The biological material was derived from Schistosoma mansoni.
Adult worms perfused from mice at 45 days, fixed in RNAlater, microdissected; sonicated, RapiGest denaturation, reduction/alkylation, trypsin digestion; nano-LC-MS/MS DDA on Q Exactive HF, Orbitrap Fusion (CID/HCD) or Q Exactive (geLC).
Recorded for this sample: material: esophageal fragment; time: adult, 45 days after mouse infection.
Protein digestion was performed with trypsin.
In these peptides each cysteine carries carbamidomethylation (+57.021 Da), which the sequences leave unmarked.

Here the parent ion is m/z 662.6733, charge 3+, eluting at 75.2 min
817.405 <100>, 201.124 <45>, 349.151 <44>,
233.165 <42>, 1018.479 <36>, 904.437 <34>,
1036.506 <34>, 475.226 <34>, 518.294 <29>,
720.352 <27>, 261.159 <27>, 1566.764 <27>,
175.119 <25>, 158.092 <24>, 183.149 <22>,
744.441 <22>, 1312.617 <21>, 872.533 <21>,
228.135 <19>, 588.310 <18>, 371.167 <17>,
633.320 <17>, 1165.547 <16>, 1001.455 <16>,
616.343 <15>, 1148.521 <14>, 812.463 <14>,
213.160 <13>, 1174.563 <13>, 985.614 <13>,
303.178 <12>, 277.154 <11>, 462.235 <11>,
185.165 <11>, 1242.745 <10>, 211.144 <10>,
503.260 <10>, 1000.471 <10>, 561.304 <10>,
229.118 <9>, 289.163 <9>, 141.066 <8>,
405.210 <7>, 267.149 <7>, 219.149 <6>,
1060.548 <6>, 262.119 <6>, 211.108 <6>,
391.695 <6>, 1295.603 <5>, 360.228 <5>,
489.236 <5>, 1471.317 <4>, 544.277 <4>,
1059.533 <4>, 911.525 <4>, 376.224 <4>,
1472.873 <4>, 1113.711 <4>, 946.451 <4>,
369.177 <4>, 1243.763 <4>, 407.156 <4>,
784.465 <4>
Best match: NAYLVLFFNSPSDITER - 99%
Modifications: none
Elemental formula: C91H136N22O28
Calculated mass: 1984.9894 Da
Error: +4.3 ppm
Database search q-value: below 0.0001
Protein match: SmIrV1 protein (Q04702)
Position in protein: 44-60
Measured neutral mass: 1984.998 Da
Peak labels:
817.405 <100> = y_7, 201.124 <45> = internal-DI-CO, 349.151 <44> = b_3,
233.165 <42> = internal-LF-CO, 1018.479 <36> = y_9, 904.437 <34> = y_8,
1036.506 <34> = ?, 475.226 <34> = ?, 518.294 <29> = y_4,
720.352 <27> = y_6, 261.159 <27> = internal-LF, 1566.764 <27> = ?,
175.119 <25> = y_1, 158.092 <24> = a_2, 183.149 <22> = ?,
744.441 <22> = ?, 1312.617 <21> = y_11, 872.533 <21> = ?,
228.135 <19> = ?, 588.310 <18> = ?, 371.167 <17> = ?,
633.320 <17> = y_5, 1165.547 <16> = y_10, 1001.455 <16> = y_9-NH3,
616.343 <15> = ?, 1148.521 <14> = y_10-NH3, 812.463 <14> = ?,
213.160 <13> = internal-LV, 1174.563 <13> = ?, 985.614 <13> = ?,
303.178 <12> = ?, 277.154 <11> = internal-YL, 462.235 <11> = b_4,
185.165 <11> = internal-LV-CO, 1242.745 <10> = ?, 211.144 <10> = ?,
503.260 <10> = ?, 1000.471 <10> = y_9-H2O, 561.304 <10> = b_5,
229.118 <9> = internal-DI, 289.163 <9> = ?, 141.066 <8> = ?,
405.210 <7> = y_3, 267.149 <7> = ?, 219.149 <6> = ?,
1060.548 <6> = ?, 262.119 <6> = internal-FN, 211.108 <6> = ?,
391.695 <6> = ?, 1295.603 <5> = ?, 360.228 <5> = internal-VLF,
489.236 <5> = ?, 1471.317 <4> = ?, 544.277 <4> = b_5-NH3,
1059.533 <4> = ?, 911.525 <4> = ?, 376.224 <4> = internal-YLV,
1472.873 <4> = ?, 1113.711 <4> = ?, 946.451 <4> = ?,
369.177 <4> = ?, 1243.763 <4> = ?, 407.156 <4> = ?,
784.465 <4> = ?